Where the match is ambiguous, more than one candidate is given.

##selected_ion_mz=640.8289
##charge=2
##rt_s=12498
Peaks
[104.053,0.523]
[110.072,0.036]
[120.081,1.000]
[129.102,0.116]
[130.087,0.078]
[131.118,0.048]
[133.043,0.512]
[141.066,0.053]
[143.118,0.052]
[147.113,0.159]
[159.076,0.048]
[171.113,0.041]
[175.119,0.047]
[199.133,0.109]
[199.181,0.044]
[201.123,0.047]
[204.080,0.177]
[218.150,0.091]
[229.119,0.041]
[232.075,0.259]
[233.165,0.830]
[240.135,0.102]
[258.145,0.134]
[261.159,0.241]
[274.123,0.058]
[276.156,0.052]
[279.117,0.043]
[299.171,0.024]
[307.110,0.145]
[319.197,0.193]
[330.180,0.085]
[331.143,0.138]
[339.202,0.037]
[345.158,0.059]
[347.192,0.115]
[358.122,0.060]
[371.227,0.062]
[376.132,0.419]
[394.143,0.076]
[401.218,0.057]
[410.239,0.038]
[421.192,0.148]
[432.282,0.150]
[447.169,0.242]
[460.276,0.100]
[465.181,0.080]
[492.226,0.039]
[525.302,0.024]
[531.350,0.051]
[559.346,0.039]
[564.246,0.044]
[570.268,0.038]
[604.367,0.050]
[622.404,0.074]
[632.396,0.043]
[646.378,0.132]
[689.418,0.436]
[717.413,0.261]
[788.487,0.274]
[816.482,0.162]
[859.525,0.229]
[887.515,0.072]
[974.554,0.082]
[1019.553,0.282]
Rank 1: (fo)-FMSAVASVLAEK
Probability correct: 0.90
Mods: formylation on the N-terminus
Calculated monoisotopic mass: 1279.6482 Da
Explained intensity: 46%
Cleavages seen: 10 of 11
From protein: Hemoglobin alpha, subunit D (HBAD, B5FXM1)
Observed mass: 1279.643 Da
Order taken from the database: F1-M2
Fragment matches: Imm-M (104.053), Imm-F (120.081), y1-H2O+ (129.102), y1-NH3+ (130.087), internal SA-H2O (141.066), internal AV-CO (143.118), y1+ (147.113), internal SA (159.076), internal AV (171.113), y2-H2O+ (258.145), y2+ (276.156), a2+ (279.117), b2+ (307.110), y3+ (347.192), internal ASVL (371.227), b3-H2O+ (376.132), b3+ (394.143), b4-H2O+ (447.169), y4+ (460.276), b4+ (465.181), y5+ (559.346), b5+ (564.246), y6+ (646.378), y7+ (717.413), y8+ (816.482), y9+ (887.515), y10+ (974.554)

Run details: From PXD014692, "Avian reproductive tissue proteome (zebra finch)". The specimen is from Taeniopygia guttata. The study characterises the germline-restricted chromosome (GRC) of the zebra finch and tests whether GRC-linked gene paralogs are translated. Testes from seven males and ovaries from two females were analysed by gel-fractionated shotgun proteomics, searching for peptides specific to GRC-linked versus autosomal paralogs. Sample conditions: run type: fraction series; extract: RIPA buffer protein extract, SDS-PAGE in-gel tryptic digest. Proteins were cut into peptides with trypsin. The spectra come from Q Exactive, and fragmentation was by HCD.